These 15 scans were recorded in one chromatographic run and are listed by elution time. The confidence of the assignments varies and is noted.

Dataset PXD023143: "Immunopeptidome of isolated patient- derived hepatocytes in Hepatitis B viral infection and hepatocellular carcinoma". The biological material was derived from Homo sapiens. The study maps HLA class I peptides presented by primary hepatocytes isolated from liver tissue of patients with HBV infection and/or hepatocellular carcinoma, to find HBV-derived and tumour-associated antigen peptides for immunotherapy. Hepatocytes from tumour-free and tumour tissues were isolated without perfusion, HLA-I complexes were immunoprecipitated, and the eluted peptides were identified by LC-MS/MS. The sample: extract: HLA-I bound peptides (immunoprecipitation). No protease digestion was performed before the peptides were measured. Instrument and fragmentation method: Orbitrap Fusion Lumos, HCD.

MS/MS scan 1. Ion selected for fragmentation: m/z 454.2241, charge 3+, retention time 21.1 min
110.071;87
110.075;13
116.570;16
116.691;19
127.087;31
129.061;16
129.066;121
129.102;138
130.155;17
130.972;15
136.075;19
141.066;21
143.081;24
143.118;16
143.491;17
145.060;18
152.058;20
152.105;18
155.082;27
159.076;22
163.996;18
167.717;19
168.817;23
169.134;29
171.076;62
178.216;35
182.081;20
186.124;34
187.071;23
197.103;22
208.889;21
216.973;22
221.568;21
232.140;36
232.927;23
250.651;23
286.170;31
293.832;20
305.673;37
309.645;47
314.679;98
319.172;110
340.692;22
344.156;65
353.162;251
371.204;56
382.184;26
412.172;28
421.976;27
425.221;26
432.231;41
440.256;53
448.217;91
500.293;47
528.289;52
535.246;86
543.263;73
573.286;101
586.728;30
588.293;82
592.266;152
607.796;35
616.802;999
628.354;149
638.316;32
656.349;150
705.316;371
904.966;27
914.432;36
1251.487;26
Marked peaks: nothing assigned
Suggested sequence: unknown

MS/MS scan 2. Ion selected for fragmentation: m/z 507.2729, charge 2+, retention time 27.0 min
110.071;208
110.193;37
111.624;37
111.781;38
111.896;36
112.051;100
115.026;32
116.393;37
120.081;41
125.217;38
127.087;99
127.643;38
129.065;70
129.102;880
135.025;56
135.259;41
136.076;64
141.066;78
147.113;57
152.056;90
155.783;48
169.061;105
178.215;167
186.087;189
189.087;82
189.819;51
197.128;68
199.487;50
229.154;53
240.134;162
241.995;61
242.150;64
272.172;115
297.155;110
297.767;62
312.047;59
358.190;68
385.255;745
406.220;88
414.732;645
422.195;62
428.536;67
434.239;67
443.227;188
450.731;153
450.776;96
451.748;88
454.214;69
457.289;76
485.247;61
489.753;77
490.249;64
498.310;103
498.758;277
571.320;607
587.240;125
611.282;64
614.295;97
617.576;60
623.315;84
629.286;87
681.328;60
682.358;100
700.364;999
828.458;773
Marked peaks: y6 700.364, y7 828.458, y3 385.255, y7^2 414.732, y5 571.320, parent-NH3^2 498.758, b2 186.087, b4 443.227, b3-NH3 297.155, b2-NH3 169.061, y6-H2O 682.358, y7-NH3^2 406.220, b6 629.286, b6-H2O 611.282
Suggested sequence: GQKEGEPRI
Conf.: 90%

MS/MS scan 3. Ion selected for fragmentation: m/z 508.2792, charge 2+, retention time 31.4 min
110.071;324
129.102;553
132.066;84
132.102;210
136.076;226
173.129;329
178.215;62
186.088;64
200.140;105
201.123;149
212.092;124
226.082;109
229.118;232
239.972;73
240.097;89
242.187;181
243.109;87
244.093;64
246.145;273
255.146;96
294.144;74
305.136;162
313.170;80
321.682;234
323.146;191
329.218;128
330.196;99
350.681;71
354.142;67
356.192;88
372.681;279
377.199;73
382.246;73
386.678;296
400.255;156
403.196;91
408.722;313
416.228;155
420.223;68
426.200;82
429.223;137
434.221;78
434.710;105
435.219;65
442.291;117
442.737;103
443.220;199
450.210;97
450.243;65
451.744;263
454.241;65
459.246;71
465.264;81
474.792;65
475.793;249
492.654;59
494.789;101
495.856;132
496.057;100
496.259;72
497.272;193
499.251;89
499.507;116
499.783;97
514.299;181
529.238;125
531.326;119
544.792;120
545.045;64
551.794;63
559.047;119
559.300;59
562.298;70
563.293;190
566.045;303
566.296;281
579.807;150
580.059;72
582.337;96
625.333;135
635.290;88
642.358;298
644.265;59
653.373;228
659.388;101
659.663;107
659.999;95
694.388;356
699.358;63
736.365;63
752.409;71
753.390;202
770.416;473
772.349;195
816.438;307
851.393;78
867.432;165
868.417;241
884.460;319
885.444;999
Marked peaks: b7 770.416, b8 884.460, b6 642.358, y2 246.145, b6^2 321.682, y2-NH3 229.118, y1 132.102, b7-NH3 753.390, b5-NH3 497.272, b2 242.187, b5 514.299, b8-NH3 867.432, b4 400.255, b6-NH3 625.333, b3 329.218, b8^2 442.737, y3-H2O 356.192, b6-NH3^2 313.170, b8-NH3^2 434.221, b4-H2O 382.246, b7-NH3^2 377.199, b7-H2O 752.409
Suggested sequence: KLSANQQNI
Conf.: 99%

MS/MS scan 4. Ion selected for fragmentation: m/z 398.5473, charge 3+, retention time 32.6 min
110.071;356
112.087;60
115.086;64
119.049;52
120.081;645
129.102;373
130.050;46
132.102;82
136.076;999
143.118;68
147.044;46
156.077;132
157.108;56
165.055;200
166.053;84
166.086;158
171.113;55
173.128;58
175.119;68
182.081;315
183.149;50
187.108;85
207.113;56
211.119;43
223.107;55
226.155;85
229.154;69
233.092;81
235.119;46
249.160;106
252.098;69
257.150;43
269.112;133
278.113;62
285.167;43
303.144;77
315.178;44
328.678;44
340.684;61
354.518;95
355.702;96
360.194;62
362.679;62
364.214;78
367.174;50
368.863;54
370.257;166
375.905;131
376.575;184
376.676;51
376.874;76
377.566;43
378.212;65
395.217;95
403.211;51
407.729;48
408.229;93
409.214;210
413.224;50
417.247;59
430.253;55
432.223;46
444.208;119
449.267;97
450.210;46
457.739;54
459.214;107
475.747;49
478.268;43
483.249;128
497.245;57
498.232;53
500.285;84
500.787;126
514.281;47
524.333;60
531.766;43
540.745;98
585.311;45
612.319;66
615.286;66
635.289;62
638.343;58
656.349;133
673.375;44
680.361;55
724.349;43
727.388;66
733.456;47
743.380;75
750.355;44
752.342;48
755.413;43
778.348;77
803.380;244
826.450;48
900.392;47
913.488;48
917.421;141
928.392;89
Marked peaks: Imm-Y 136.076, y1 182.081, b6 656.349, y2 269.112, b4-H2O 395.217, b7^2 378.212, Imm-R-NH3 112.087, b6-H2O 638.343, b4^2 207.113, b4 413.224, b8 826.450, b6^2 328.678, b7 755.413, b2-NH3 211.119
Suggested sequence: ARNAKDVAVSY
Conf.: 95%

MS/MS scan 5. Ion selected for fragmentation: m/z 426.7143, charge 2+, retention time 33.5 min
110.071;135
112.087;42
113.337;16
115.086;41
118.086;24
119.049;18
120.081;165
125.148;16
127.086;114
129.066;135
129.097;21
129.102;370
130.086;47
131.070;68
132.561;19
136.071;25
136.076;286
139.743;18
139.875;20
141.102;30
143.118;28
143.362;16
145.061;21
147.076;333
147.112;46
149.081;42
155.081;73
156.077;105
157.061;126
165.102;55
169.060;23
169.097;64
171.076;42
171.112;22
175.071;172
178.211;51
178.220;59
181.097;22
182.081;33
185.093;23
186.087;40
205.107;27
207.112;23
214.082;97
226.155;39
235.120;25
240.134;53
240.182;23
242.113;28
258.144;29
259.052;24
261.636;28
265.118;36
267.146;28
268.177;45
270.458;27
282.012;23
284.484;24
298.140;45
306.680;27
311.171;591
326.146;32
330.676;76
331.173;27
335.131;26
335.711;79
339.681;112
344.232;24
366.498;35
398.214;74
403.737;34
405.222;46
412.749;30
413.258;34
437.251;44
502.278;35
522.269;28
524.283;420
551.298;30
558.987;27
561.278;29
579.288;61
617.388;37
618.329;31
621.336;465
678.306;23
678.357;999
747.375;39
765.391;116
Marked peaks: y6 678.357, y5^2 311.171, y5 621.336, y4 524.283, a2 147.076, Imm-Y 136.076, b2 175.071, b2-H2O 157.061, y7 765.391, int GP-CO 127.086, y6^2 339.681, b3-H2O 214.082, y6-H2O^2 330.676, int GPSR 398.214, int GP 155.081, y3 437.251, Imm-R-NH3 112.087, y7-H2O 747.375, int SGP 242.113, y6-NH3^2 331.173, y1 118.086, int PS 185.093, int SG 145.061
Suggested sequence: SSGPSRYV
Conf.: 95%

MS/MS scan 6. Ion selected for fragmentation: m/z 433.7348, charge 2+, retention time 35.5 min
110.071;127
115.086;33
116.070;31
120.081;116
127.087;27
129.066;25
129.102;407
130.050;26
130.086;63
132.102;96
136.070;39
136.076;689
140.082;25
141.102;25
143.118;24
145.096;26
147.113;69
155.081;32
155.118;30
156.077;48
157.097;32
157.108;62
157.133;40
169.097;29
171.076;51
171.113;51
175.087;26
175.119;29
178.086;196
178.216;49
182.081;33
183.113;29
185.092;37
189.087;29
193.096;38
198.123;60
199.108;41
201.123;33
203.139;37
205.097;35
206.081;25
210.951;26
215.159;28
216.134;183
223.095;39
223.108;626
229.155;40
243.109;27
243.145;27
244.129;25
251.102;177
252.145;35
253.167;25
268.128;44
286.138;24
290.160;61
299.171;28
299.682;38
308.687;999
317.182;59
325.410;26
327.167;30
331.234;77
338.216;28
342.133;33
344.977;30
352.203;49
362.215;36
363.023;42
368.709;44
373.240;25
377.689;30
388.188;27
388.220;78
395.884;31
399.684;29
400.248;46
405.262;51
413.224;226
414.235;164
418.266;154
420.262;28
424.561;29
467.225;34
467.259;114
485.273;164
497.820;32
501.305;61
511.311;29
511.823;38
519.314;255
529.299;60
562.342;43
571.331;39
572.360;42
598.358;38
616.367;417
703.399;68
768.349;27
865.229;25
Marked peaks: y6^2 308.687, Imm-Y 136.076, a2 223.108, y6 616.367, y5 519.314, int SK 216.134, b2 251.102, int PTSK 414.235, int PTSKA 485.273, y4 418.266, y1 132.102, int TSKA 388.220, y3 331.234, y7 703.399, y5-H2O 501.305, int SK-H2O 198.123, int TSK 317.182, int PT-CO 171.113, int TS-H2O 171.076, y7^2 352.203, int SPT-H2O 268.128, int PT 199.108, y6-H2O^2 299.682, y6-H2O 598.358, int SP 185.092, y2 203.139, y4-NH3^2 201.123, int SP-CO 157.097, int TS 189.087, int TSK-H2O 299.171, int SPT 286.138
Suggested sequence: YSPTSKAL
Conf.: 98%

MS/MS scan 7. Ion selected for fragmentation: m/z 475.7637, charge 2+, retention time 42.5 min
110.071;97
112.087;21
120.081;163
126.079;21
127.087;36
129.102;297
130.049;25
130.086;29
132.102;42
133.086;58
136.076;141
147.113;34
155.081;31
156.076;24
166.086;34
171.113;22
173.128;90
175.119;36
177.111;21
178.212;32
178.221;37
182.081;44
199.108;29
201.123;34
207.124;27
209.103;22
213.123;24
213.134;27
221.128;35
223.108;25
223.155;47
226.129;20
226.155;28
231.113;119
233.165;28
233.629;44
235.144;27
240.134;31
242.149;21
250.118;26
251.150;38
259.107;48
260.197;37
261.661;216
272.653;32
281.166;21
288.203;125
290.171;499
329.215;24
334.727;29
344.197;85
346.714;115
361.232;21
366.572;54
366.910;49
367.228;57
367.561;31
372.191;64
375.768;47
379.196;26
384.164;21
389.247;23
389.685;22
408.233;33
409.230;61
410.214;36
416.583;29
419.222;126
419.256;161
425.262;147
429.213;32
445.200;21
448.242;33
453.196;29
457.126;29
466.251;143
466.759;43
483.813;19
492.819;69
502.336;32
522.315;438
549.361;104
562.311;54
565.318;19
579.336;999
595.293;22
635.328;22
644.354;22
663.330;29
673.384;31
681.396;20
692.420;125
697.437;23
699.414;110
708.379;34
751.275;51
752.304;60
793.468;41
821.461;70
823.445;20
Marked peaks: y5 579.336, y5^2 290.171, y4 522.315, y4^2 261.661, Imm-F 120.081, y3 425.262, y2 288.203, y6 692.420, a2 231.113, y6^2 346.714, Imm-H 110.071, a3 344.197, b3 372.191, y5-NH3 562.311, b2 259.107, parent-H2O^2 466.759, y1 132.102, int GP-CO 127.087, b7^2 410.214, y3-NH3 408.233, int GPHR 448.242, b4 429.213, int GP 155.081, b6 663.330, a6 635.328, int IG 171.113, Imm-R-NH3 112.087
Suggested sequence: [Gln->pyro-Glu]-QFIGPHRI
Conf.: 95%

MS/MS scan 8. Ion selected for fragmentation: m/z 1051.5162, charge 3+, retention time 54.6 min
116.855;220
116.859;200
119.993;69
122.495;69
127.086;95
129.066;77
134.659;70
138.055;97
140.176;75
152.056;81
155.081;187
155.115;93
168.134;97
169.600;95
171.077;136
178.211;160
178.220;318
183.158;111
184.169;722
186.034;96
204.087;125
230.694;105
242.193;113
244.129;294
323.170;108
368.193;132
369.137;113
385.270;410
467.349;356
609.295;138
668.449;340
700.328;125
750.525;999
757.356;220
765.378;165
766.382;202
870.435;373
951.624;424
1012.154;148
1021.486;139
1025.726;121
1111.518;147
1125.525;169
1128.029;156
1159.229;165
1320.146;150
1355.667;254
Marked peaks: nothing assigned
Suggested sequence: no peptide assigned

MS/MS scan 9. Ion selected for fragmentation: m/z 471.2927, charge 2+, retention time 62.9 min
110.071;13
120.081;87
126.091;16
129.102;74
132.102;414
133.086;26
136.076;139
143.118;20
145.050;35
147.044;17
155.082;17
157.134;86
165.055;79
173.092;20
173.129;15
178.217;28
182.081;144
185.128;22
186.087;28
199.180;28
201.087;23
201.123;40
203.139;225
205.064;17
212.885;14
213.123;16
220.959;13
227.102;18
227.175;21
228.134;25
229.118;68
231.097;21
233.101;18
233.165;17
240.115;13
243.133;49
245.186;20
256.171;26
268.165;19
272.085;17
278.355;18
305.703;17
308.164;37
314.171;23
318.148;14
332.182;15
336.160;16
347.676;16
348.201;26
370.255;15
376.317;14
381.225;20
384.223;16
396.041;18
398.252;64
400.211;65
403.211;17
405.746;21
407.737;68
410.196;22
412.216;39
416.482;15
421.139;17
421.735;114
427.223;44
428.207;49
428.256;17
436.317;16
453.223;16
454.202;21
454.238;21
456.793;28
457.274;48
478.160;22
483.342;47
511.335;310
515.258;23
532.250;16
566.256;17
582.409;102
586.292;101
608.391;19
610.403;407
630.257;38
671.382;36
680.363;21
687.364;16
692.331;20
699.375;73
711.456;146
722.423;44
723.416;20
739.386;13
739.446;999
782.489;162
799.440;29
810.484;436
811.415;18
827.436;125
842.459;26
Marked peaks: b6 739.446, b7 810.484, y1 132.102, b5 610.403, b4 511.335, y2 203.139, a7 782.489, a5 582.409, int VE 229.118, b3 398.252, a4 483.342, b6-NH3 722.423, int VE-CO 201.123, int LL-CO 199.180, b4^2 256.171, int EA 201.087, y3-H2O 314.171, y2-H2O 185.128, int LL 227.175, b7^2 405.746, b3-NH3 381.225, int EA-CO 173.092, b5^2 305.703, a3 370.255, y3 332.182
Suggested sequence: RQLLVEAI
Conf.: 60%
Runners-up: LQRLVEAL (prob. 25%); none of these (prob. 15%)

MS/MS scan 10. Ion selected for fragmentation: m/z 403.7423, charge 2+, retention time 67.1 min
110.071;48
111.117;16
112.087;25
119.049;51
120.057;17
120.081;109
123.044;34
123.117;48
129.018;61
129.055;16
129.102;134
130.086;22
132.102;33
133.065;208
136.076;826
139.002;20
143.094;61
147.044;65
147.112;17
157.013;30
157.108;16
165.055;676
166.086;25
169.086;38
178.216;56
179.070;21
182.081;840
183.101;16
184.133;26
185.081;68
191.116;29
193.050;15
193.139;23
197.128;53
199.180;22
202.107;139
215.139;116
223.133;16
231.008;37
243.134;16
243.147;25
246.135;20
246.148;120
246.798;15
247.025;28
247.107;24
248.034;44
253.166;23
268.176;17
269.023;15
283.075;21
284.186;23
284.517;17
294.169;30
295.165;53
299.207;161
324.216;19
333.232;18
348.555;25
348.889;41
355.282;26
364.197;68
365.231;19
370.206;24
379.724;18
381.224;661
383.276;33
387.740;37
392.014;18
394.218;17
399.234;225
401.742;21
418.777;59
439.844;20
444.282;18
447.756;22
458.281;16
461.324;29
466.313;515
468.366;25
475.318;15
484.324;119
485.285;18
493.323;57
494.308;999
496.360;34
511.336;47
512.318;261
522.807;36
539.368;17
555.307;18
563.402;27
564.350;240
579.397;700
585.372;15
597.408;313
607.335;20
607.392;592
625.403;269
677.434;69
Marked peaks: nothing assigned
Suggested sequence: no confident match

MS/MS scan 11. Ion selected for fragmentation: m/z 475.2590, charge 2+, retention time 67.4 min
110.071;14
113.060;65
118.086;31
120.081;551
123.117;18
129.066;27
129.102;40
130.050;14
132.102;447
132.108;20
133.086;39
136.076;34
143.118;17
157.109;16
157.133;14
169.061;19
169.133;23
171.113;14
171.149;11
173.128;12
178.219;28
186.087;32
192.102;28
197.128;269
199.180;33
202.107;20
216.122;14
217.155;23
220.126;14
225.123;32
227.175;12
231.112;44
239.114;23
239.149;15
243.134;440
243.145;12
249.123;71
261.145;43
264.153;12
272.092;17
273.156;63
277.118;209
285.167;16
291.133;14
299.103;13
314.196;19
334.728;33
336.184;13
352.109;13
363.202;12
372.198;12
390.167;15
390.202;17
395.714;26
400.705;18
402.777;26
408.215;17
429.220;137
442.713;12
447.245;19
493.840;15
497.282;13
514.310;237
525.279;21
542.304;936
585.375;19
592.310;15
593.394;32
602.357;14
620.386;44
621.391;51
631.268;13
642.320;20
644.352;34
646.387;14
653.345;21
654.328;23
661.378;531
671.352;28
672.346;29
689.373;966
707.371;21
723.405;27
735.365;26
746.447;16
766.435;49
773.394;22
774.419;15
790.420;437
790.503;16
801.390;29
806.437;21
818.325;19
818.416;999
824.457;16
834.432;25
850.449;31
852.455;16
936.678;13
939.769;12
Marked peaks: b7 818.416, b6 689.373, b5 542.304, Imm-F 120.081, a6 661.378, y1 132.102, y2-H2O 243.134, a7 790.420, a5 514.310, int FE 277.118, b4 429.220, int FE-CO 249.123, y2 261.145, b7-NH3 801.390, b6-NH3 672.346, b5-NH3 525.279, b7-H2O^2 400.705, y3 408.215, int GL-CO 143.118, y3-H2O 390.202, b2 285.167, int GL 171.113, b6-H2O^2 336.184, b3 372.198
Suggested sequence: RQSGLFEI
Conf.: 70%
Runners-up: RGGTGLFEL (prob. 20%)

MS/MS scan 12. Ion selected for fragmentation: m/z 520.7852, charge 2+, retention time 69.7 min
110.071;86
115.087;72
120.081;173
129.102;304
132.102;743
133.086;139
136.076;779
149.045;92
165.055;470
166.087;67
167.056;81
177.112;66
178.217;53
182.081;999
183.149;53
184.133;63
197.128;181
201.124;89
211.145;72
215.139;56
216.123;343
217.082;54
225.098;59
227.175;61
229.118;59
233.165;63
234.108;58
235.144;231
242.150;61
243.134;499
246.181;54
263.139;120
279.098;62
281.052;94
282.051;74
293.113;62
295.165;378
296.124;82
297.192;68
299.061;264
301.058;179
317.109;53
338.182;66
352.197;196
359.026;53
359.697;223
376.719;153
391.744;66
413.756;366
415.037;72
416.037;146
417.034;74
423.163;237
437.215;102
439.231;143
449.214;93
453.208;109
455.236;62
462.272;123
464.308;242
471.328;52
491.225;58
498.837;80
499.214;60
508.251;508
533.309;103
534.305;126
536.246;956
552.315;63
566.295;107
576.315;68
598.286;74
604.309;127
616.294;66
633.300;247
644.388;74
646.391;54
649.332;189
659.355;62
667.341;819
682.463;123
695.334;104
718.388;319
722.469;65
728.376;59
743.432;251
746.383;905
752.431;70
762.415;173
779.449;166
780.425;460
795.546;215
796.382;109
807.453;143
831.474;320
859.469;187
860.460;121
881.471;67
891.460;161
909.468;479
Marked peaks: b6 667.341, y1 132.102, y2-H2O 243.134, b8 909.468, b7 780.425, b3 352.197, b6-H2O 649.332, b2-H2O 197.128, b7-H2O 762.415, b8-H2O 891.460, b4 439.231, b5-H2O 534.305, int HSID 453.208, Imm-H 110.071, a7 752.431, a8 881.471, int LHS 338.182, b5 552.315, b8^2 455.236, b2 215.139
Suggested sequence: TLHSIDLEI
Conf.: 95%

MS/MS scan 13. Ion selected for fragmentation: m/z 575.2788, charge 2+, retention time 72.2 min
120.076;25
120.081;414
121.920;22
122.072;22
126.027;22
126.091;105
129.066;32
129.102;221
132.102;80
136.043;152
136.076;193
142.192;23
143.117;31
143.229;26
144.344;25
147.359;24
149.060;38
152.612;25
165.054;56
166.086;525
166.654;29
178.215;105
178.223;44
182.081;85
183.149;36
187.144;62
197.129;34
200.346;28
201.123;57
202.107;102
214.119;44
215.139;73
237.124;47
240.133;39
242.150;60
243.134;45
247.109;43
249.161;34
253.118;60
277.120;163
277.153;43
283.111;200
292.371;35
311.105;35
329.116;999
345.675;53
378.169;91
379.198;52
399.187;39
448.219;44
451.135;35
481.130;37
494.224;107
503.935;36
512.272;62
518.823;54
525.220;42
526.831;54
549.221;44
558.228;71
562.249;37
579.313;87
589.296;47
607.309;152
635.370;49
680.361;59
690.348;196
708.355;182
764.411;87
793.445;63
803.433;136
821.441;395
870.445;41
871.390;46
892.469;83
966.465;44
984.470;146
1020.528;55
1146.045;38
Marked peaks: nothing assigned
Suggested sequence: unidentified

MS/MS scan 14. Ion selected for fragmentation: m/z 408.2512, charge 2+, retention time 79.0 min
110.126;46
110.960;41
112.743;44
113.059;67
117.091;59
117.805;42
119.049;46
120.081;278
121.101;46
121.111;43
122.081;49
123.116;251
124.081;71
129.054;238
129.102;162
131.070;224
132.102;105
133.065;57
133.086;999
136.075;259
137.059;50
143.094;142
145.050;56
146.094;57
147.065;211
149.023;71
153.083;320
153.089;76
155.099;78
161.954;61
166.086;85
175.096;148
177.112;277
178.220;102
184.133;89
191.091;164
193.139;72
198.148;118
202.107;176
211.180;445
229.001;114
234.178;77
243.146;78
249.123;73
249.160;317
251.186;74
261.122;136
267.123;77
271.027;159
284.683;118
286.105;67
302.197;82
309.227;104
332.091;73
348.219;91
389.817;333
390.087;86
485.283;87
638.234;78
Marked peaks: nothing assigned
Suggested sequence: none found

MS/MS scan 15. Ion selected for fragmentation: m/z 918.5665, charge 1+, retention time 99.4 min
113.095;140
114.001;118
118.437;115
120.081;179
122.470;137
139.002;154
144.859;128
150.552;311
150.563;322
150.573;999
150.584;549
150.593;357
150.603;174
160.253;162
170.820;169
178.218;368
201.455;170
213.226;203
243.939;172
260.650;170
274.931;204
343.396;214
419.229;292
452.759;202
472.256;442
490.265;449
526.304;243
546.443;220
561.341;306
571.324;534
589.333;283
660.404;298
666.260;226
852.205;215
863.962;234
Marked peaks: b6-H2O 571.324, b5 490.265, b5-H2O 472.256, a6 561.341, b4 419.229, b6 589.333, Imm-F 120.081
Suggested sequence: GLFTAVVLV
Conf.: 85%
Runners-up: none of these (prob. 15%)